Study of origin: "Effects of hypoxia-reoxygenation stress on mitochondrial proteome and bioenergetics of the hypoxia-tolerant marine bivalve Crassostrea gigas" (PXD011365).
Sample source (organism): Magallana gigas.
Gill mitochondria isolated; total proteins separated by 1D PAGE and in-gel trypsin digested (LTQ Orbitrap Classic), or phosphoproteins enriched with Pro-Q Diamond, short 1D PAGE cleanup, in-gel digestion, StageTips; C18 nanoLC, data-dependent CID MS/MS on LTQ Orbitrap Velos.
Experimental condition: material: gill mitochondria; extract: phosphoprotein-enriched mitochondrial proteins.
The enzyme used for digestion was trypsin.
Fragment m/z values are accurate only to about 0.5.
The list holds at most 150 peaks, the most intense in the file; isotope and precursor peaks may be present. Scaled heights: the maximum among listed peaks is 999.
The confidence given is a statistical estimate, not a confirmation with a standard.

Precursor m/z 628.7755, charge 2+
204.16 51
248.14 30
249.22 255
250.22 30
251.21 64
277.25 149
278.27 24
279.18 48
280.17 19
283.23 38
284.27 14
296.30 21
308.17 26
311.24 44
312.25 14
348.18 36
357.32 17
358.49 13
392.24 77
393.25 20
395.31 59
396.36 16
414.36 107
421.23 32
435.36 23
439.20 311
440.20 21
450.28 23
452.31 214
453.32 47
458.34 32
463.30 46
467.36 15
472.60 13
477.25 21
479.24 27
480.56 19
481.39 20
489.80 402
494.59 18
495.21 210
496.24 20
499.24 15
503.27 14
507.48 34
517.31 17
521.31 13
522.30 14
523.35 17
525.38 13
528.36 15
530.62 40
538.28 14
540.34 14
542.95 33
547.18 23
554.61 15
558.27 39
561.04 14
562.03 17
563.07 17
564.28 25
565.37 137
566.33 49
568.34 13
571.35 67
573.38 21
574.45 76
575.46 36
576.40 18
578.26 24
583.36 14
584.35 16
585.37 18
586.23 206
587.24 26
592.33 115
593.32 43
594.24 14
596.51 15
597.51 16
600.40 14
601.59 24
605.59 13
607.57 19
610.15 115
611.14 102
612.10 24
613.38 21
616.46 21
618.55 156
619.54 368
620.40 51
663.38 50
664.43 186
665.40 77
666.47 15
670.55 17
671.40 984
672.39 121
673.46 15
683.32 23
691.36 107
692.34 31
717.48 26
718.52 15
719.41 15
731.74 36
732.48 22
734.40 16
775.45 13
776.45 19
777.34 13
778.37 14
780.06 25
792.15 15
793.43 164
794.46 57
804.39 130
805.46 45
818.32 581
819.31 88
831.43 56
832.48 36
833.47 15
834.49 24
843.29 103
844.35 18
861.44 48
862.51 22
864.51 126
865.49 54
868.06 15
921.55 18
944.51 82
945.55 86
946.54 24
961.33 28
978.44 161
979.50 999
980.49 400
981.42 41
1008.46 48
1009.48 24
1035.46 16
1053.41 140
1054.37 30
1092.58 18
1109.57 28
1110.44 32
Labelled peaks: 204.16 y2 +GK | 414.36 y4 +PL | 671.40 y6 +PC(+57.02) | 818.32 y7 +F | 978.44 y8 +C(+57.02) | 489.80 y8++ | 279.18 b2 +DY | 439.20 b3 +C(+57.02) | 586.23 b4 +F | 683.32 b5 +P | 843.29 b6 +C(+57.02) | 1053.41 b8 +PL | 1110.44 b9 +G | 421.23 b3-H2O | 251.21 a2 | 558.27 a4 | 619.54 precursor-H2O++ | 440.20 b3 M+1 | 587.24 b4 M+1 | 672.39 y6 M+1 | 819.31 y7 M+1 | 844.35 b6 M+1 | 1054.37 b8 M+1
Match: DYC(+57.02)FPC(+57.02)PLGK
Certainty: secure, 99%
Not ruled out: -
Molecular formula: C56H81N13O16S2
Mass error: -0.1 ppm
Backbone bonds with an ion: 7 of 9
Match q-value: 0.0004
From protein: Crumbs-like protein 2 (CGI_10011254, K1RXM6)
Residues: 537-546
Species: Magallana gigas
Measured neutral mass: 1255.536 Da
Residues whose order the peaks leave open: D1-Y2, P7-L8